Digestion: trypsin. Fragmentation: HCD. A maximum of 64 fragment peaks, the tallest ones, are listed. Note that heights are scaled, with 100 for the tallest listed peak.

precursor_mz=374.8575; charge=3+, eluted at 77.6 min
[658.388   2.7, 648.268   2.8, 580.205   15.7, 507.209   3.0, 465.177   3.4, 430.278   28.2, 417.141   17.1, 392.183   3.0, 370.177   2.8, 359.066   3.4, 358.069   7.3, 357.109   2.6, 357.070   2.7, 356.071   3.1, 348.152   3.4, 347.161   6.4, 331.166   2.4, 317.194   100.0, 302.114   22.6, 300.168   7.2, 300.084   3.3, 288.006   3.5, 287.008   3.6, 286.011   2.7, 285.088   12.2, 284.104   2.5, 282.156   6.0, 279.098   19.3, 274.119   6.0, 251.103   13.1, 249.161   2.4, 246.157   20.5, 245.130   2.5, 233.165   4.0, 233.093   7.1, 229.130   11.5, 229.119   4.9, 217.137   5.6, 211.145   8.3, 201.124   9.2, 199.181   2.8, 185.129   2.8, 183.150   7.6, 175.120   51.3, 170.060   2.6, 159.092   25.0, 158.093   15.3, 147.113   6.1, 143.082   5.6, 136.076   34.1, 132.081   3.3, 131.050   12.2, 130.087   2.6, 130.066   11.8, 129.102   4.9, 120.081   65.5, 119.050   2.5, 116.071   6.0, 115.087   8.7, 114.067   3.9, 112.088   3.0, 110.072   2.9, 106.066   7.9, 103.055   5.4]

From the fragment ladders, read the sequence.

Precursor at m/z 374.8575 and 3+, hence neutral mass 1121.551 Da.

Take water plus a proton (19.018) as the start and read the y series from the C-terminus:
y1 175.120: +156.102 = R
y2 246.157: +71.037 = A
y3 317.194: +71.037 = A
y4 430.278: +113.084 = L/I
y6 658.388: +228.110 = maybe D + L/I, or E + V, or M + P; order not shown
Final y -> MH+: 464.17 = a gap, left open

The b series goes from the N-terminus, and its starting value is a proton (1.007):
b2 279.098: +278.091 = maybe D + Y, or F + M, or M + M(+15.99); order not shown
b3 465.177: +186.079 = W
b4 580.205: +115.028 = D

Joining the ladders at b 580.205 and y 430.278: 113.08 = L/I

Partial sequence: (278.091 Da)WDLLAAR. Mass does not tell L from I, so L stands for either.

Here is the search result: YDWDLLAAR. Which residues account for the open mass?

YD accounts for the 278.091 gap (calc. 278.090).
Calculated mass 1121.551 Da; observed 1121.551 Da.

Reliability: confident, 99%
Annotated peaks: immonium R-NH3 112.088 | int. AA-CO 115.087 | immonium Y 136.076 | int. AA 143.082 | y1-NH3 158.093 | immonium W 159.092 | y1 175.120 | int. LA 185.129 | int. DL-CO 201.124 | int. DL 229.119 | y2-NH3 229.130 | y2 246.157 | a2 251.103 | int. DW-CO 274.119 | b2 279.098 | y3-NH3 300.168 | int. DW 302.114 | y3 317.194 | int. DWD 417.141 | y4 430.278 | b3 465.177 | b4 580.205 | y6 658.388